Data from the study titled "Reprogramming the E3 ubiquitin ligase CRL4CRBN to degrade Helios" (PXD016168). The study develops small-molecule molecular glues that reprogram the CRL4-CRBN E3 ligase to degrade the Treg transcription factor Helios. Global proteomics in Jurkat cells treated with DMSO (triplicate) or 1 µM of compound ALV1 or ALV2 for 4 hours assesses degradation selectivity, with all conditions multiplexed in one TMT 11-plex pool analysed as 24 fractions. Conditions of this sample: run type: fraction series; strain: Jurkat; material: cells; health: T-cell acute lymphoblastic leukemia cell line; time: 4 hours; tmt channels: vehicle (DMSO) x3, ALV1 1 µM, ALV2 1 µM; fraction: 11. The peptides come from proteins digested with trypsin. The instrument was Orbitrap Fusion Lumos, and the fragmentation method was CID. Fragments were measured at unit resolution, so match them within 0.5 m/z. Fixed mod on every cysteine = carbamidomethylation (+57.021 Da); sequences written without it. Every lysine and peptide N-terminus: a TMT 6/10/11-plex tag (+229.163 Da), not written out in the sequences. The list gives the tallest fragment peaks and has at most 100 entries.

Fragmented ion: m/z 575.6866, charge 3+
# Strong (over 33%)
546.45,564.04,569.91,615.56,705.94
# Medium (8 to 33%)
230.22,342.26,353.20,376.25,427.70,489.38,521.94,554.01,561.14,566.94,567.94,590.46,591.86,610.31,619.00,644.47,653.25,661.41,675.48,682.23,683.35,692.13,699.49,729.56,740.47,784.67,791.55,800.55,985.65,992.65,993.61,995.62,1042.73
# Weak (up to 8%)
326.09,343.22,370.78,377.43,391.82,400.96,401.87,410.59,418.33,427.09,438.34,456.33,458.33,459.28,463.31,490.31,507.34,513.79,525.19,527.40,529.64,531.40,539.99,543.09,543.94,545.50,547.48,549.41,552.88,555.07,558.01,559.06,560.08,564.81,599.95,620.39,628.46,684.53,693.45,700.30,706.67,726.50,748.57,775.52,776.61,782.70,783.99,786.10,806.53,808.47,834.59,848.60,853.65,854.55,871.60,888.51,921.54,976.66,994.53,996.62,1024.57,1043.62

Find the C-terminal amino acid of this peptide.
Lysine, symbol K.

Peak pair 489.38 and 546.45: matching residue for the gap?
The match is glycine (G): gap 57.07, residue mass 57.02.

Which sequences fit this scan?
* LLATATANGHGLK	confident, 99%

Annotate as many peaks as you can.
569.91 is precursor-H2O³⁺; 546.45 is y(3); 376.25 is y(1); 619.00 is b(11)²⁺; 342.26 is y(4)²⁺; 1042.73 is b(9); 675.48 is b(12)²⁺; 590.46 is b(10)²⁺; 489.38 is y(2); 699.49 is b(5); 985.65 is b(8); 521.94 is b(9)²⁺; 692.13 is y(12)²⁺; 800.55 is b(6); 740.47 is y(5); 463.31 is y(7)²⁺; 490.31 is y(2)+i; 527.40 is b(3); 456.33 is b(2); 547.48 is y(3)+i; 854.55 is y(6); 871.60 is b(7); 549.41 is y(9)²⁺; 438.34 is b(2)-H2O; 628.46 is b(4); 1043.62 is b(9)+i; 599.95 is y(10)²⁺; 700.30 is b(5)+i; 377.43 is y(1)+i